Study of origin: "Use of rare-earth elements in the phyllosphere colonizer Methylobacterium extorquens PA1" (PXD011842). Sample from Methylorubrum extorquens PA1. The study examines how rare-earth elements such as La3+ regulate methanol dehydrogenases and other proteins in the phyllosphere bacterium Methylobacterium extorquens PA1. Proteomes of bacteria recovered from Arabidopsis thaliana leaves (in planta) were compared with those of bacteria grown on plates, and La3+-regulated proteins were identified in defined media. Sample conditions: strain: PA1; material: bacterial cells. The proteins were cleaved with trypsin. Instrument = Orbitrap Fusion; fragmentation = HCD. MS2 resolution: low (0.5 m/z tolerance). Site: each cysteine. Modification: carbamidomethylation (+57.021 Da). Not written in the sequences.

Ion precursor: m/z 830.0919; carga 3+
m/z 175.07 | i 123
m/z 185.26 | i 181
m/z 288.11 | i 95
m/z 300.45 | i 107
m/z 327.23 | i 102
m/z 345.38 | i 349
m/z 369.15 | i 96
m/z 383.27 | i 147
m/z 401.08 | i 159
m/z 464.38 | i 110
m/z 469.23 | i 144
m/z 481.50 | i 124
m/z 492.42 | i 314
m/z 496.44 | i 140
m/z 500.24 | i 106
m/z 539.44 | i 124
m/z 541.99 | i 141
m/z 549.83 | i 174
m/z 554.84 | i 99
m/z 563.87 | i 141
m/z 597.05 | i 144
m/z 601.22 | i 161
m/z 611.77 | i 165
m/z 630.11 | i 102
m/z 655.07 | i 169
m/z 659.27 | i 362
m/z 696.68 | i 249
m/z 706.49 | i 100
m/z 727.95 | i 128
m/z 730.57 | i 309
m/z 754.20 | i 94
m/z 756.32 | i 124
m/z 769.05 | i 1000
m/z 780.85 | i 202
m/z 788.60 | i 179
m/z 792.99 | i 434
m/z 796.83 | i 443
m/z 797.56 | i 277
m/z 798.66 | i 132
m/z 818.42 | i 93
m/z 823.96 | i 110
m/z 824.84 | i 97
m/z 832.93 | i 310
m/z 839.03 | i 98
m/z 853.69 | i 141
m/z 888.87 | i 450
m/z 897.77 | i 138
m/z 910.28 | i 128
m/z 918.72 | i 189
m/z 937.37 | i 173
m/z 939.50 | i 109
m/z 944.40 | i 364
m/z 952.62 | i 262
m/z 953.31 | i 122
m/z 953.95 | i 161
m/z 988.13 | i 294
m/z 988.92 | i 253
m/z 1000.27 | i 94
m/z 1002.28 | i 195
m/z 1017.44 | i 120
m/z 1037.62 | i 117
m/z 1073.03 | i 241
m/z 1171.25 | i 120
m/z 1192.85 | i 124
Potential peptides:
#1 LADTLAQLAHAGLDDFYRGDIGR [99%]
Chemical formula: C109H170N32O35
Calculated mass: 2487.2506 Da
Intensity explained: 41%
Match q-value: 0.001
Source protein: Gamma-glutamyltransferase (KEC54_05900, A0AAX3WKK1)
Residues: 189-211
Species: Methylorubrum extorquens
Measured neutral mass: 2487.254 Da
Annotated peaks: 175.07 = y1; 345.38 = y3; 492.42 = y8^2; 549.83 = y9^2; 727.95 = y13^2; 796.83 = y14^2; 888.87 = y16^2; 952.62 = y17^2; 988.13 = y18^2; 659.27 = y18^3; 730.57 = y20^3; 769.05 = y21^3; 185.26 = b2; 401.08 = b4; 327.23 = y3-18; 500.24 = y5-17; 383.27 = b4-18; 1017.44 = b10-17